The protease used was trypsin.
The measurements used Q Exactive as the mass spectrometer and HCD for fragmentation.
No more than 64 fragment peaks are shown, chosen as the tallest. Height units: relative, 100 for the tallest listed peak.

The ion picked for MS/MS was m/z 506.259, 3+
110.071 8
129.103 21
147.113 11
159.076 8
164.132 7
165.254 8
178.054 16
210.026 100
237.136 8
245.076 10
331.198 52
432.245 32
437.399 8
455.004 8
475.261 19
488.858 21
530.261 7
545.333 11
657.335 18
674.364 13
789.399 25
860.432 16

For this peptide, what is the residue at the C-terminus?
Lysine, symbol K.

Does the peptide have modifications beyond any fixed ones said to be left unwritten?
The answer is no.

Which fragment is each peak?
* 147.11 = y1
* 331.20 = y3
* 432.25 = y4
* 545.33 = y5
* 674.36 = y6
* 789.40 = y7
* 860.43 = y8
* 530.26 = y10^2+
* 657.34 = b7
* 129.10 = y1-H2O
* 245.08 = internal DE

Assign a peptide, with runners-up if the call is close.
SKGNAQAADEITPSK - 0.99

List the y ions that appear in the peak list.
y1, y3, y4, y5, y6, y7, y8 and y10.

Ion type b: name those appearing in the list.
b7.

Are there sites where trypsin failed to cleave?
Yes; the enzyme missed 1, after K2.

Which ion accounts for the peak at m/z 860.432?
m/z 860.432 is due to y8, that is, the last 8 residues (ADEITPSK), charge 1+.